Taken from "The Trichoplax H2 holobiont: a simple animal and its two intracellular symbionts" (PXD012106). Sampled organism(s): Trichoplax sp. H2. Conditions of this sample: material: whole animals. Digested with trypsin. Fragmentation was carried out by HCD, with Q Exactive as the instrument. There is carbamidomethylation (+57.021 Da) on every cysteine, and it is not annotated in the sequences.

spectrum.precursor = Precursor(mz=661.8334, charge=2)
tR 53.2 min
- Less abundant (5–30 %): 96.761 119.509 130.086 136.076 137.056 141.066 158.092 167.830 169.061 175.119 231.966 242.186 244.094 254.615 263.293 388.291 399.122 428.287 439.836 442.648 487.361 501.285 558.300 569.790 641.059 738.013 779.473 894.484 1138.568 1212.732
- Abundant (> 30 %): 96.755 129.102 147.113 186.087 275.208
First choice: ANNEDEYVIKK
P(correct): 0.99
Cleavages seen: 7 of 10
Protein: Tubulin-specific chaperone A (TRIADDRAFT_54517, B3RS94)
Residues: 44-54
Observed mass: 1321.652 Da
Fragment annotation:
| m/z | ion |
|---|---|
| 129.102 | y1-H2O |
| 147.113 | y1 |
| 186.087 | b2 |
| 275.208 | y2 |
| 136.076 | imm Y |
| 388.291 | y3 |
| 169.061 | b2-NH3 |
| 894.484 | y7 |
| 487.361 | y4 |
| 779.473 | y6 |
| 158.092 | a2 |
| 130.086 | y1-NH3 |